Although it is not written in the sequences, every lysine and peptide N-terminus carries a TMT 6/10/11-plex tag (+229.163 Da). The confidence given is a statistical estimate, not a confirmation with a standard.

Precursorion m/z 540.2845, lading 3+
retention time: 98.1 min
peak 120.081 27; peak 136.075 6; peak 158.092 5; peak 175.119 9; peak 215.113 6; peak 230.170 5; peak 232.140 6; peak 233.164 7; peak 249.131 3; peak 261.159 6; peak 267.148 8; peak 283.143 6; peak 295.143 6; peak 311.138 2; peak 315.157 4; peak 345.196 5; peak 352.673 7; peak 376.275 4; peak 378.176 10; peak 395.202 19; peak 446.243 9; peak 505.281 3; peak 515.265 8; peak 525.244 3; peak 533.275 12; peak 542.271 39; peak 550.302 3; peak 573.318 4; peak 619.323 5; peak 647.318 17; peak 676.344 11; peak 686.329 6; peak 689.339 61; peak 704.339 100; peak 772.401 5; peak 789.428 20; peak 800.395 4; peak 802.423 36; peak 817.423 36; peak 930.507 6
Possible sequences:
#1 DTSNGLLFFYGR [confident, 99%]
PTMs: only the fixed ones | Formula: C72[13C]4H112N17[15N]O21 | Theoretical neutral mass: 1617.8354 Da | Matched intensity: 95% | Cleavages seen: 11 of 11 | Order not fixed by the main ion series: none
Interpreted peaks: 120.081 = F immonium, 136.075 = Y immonium, 158.092 = y1-NH3, 175.119 = y1, 215.113 = y2-NH3, 230.170 = intact tag, 232.140 = y2, 233.164 = internal LF-CO, 261.159 = internal LF, 267.148 = internal FF-CO, 283.143 = internal FY-CO, 295.143 = internal FF, 311.138 = internal FY, 345.196 = b1, 378.176 = y3-NH3, 395.202 = y3, 446.243 = b2, 505.281 = a3, 515.265 = b3-H2O, 525.244 = y4-NH3, 533.275 = b3, 542.271 = y4, 619.323 = a4, 647.318 = b4, 676.344 = a5, 686.329 = b5-H2O, 689.339 = y5, 704.339 = b5, 789.428 = a6, 800.395 = b6-NH3, 802.423 = y6, 817.423 = b6, 930.507 = b7

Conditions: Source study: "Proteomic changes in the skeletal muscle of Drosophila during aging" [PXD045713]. The biological material was derived from Drosophila melanogaster. The sample: run type: fraction series; strain: w1118; material: thorax (skeletal muscle), male; mixed conditions: age 1 week and 8 weeks; fraction: 3. Proteins were proteolysed with trypsin. The instrument in this experiment was Orbitrap Fusion; ions were fragmented by HCD.